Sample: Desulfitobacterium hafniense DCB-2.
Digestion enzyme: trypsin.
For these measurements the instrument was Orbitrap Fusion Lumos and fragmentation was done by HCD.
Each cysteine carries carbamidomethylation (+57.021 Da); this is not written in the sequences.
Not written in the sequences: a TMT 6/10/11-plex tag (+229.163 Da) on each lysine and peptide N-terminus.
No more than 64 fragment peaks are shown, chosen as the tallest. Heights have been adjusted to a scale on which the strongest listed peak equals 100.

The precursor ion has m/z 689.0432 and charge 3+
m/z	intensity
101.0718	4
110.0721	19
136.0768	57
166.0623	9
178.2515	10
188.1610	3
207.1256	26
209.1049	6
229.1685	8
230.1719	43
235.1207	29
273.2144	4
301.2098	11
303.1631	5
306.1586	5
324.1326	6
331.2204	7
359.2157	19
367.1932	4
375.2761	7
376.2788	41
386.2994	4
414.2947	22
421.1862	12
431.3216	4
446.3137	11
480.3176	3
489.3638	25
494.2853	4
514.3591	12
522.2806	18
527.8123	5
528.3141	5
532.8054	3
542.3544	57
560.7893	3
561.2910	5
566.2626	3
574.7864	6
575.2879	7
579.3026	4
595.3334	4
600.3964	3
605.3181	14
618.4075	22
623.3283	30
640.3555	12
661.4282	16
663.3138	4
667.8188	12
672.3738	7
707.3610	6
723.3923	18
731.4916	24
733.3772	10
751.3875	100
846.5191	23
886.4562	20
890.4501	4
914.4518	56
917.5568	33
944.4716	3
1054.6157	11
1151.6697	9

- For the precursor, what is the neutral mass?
  Result 2064.108 Da; calc: (m/z − 1.00728) × 3.

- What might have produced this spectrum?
  EYTQYPHADLEIK - 99%

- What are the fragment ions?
  101.0718 imm Q | 110.0721 imm H | 136.0768 imm Y | 207.1256 int. PH-CO | 209.1049 int. HA | 230.1719 cleaved tag | 235.1207 int. PH | 306.1586 int. PHA | 324.1326 int. HAD | 331.2204 a1 | 359.2157 b1 | 376.2788 y1 | 421.1862 int. PHAD | 489.3638 y2 | 494.2853 a2 | 522.2806 b2 | 527.8123 y7++ | 528.3141 y7++ isotope | 574.7864 b7++ | 575.2879 b7++ isotope | 595.3334 a3 | 600.3964 y3-H2O | 605.3181 b3-H2O | 618.4075 y3 | 623.3283 b3 | 663.3138 int. PHADLE | 667.8188 b9++ | 723.3923 a4 | 731.4916 y4 | 733.3772 b4-H2O | 751.3875 b4 | 846.5191 y5 | 886.4562 a5 | 914.4518 b5 | 917.5568 y6 | 1054.6157 y7 | 1151.6697 y8